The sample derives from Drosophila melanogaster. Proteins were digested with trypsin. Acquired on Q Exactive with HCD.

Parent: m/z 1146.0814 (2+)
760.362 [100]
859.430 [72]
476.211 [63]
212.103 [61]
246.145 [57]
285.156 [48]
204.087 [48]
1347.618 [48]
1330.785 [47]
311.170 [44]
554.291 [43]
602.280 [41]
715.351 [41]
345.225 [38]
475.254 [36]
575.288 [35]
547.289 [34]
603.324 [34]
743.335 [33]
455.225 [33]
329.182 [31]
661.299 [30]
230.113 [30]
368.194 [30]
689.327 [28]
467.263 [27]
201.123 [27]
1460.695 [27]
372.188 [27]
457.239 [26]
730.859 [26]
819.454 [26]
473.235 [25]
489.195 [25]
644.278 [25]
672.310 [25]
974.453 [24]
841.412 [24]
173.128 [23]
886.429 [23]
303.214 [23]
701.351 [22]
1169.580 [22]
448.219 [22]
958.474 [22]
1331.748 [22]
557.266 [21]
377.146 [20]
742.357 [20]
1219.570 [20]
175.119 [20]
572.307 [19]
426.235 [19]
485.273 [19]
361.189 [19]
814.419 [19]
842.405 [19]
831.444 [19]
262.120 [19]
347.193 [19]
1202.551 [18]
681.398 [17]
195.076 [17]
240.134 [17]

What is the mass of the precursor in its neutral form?
Using (m/z − 1.00728) × 2, the mass is 2290.148 Da.

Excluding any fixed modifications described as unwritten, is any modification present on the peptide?
No modifications to list.

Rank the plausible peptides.
VDFGGVNAVDSSAQLLSGVQTVQ (firm)

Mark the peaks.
[(173.13, "int LS-CO"), (201.12, "int LS"), (212.10, "int QT-H2O"), (230.11, "int QT"), (246.15, "y2"), (262.12, "int FGG"), (285.16, "int VNA"), (329.18, "y3-H2O"), (347.19, "y3"), (361.19, "int FGGV"), (372.19, "int SGVQ"), (377.15, "int DFGG"), (448.22, "a5"), (457.24, "y4-H2O"), (475.25, "y4"), (476.21, "b5"), (547.29, "a6"), (557.27, "b6-H2O"), (575.29, "b6"), (672.31, "b7-NH3"), (689.33, "b7"), (701.35, "y7-NH3"), (742.36, "b8-H2O"), (743.34, "b8-NH3"), (760.36, "b8"), (814.42, "y8-NH3"), (831.44, "y8"), (841.41, "b9-H2O"), (842.41, "b9-NH3"), (859.43, "b9"), (974.45, "b10"), (1202.55, "b13-NH3"), (1219.57, "b13"), (1347.62, "b14"), (1460.70, "b15")]

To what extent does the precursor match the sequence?
Calculated m/z 1146.0793 implies an error of +1.8 ppm.

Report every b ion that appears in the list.
b5, b6, b7, b8, b9, b10, b13, b14 and b15.

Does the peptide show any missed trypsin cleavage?
The peptide contains none.